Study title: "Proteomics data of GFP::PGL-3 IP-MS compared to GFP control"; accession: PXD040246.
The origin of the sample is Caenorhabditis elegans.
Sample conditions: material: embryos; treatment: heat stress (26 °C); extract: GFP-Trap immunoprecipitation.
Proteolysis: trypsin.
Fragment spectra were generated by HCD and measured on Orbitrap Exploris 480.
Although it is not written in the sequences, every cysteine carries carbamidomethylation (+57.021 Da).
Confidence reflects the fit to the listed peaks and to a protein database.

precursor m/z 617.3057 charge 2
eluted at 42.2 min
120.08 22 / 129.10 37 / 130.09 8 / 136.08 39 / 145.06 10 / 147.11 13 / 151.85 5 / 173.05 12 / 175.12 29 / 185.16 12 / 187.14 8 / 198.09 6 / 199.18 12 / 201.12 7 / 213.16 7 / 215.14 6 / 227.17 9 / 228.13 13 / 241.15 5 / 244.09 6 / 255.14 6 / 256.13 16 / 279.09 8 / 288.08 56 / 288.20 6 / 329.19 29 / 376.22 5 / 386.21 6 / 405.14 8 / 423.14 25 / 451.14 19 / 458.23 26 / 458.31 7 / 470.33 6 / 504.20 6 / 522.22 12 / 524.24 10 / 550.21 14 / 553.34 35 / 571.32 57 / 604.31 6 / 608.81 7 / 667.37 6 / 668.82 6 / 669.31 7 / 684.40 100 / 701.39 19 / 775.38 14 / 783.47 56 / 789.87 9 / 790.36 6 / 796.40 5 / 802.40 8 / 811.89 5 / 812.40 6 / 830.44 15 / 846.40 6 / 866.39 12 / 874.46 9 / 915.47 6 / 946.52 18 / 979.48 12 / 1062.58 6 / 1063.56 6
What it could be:
* N(deam)GDYVILEGPR, 90%
PTMs: deamidation on N1 | Precursor mass error: -5.6 ppm | Bonds covered: 8 of 10 | Source protein: Protein npp-24 (npp-24, Q09372) | Protein positions: 73-83 | Observed mass: 1232.597 Da
Annotation: 175.12: y1+; 329.19: y3+; 458.23: y4+; 571.32: y5+; 684.40: y6+; 783.47: y7+; 946.52: y8+; 173.05: b2+; 288.08: b3+; 451.14: b4+; 550.21: b5+; 255.14: y2-NH3+; 667.37: y6-NH3+; 145.06: a2+; 522.22: a5+; 185.16: int VI-CO; 199.18: int IL-CO; 213.16: int VI; 227.17: int IL; 279.09: int DY; 376.22: int YVI; 136.08: immonium Y